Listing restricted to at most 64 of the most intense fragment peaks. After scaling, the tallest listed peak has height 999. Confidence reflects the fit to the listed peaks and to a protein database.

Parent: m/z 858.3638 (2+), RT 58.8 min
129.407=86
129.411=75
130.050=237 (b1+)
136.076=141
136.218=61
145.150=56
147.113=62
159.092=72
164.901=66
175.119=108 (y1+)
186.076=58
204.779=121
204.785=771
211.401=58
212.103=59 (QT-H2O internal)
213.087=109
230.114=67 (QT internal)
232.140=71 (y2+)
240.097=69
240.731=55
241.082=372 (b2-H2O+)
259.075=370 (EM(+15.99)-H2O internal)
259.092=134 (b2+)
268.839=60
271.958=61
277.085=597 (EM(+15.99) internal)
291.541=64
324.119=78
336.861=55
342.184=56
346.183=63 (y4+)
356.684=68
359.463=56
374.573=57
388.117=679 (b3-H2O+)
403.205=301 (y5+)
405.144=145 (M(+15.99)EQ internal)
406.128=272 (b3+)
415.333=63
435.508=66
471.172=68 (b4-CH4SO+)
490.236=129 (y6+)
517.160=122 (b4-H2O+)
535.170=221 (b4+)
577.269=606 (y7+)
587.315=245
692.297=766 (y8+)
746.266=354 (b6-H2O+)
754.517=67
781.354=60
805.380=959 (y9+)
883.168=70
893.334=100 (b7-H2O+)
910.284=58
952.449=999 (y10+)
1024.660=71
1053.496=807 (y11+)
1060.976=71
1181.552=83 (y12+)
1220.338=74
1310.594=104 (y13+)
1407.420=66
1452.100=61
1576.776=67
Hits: {"(+42.01)-SEM(+15.99)EQTFLDSSGGGGR": "99%"}
Molecular formula: C68H106N20O30S
Theoretical neutral mass: 1714.7104 Da
Error: +1.5 ppm
Share of listed intensity explained: 72%
Cleavages seen: 14 of 15
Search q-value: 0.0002
Neutral mass: 1714.713 Da

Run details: Digested with trypsin. Spectra from Q Exactive.